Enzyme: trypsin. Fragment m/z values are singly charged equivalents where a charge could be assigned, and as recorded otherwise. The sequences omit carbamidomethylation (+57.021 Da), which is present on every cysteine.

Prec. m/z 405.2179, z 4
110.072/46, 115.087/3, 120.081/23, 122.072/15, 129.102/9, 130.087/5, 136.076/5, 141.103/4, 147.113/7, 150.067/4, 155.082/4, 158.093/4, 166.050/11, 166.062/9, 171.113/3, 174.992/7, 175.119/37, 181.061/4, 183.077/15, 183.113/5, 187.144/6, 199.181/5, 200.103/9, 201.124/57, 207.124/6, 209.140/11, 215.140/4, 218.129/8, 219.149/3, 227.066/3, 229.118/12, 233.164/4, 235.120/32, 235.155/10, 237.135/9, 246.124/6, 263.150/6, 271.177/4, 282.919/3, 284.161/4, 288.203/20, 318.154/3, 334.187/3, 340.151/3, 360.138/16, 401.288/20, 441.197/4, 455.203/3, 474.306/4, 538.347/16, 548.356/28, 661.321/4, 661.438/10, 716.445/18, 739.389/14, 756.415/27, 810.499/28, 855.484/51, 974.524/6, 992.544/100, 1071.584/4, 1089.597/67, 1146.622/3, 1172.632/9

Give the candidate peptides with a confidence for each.
AQDLTPHVW(diox)HLLR [very likely, 90%]

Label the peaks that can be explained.
* 992.544 = y7+
* 1089.597 = y8+
* 201.124 = DL-CO internal
* 855.484 = y6+
* 110.072 = immonium H
* 175.119 = y1+
* 235.120 = PH internal
* 756.415 = y5+
* 288.203 = y2+
* 401.288 = y3+
* 538.347 = y4+
* 183.077 = b2-NH3+
* 739.389 = y5-NH3+
* 229.118 = DL internal
* 209.140 = HV-CO internal
* 237.135 = HV internal
* 1172.632 = y9-H2O+
* 200.103 = b2+
* 187.144 = LT-CO internal
* 207.124 = PH-CO internal
* 271.177 = y2-NH3+
* 158.093 = y1-NH3+
* 215.140 = LT internal
* 334.187 = PHV internal
* 455.203 = HVW(diox) internal

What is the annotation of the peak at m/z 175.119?
Assignment for m/z 175.119: y1+, i.e. the last residue (R), charge 1+.

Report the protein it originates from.
phosphatidylinositol-3,5-bisphosphate 3-phosphatase (LOC118274483, A0A2H1V9A1, Spodoptera frugiperda), residues 563 to 575.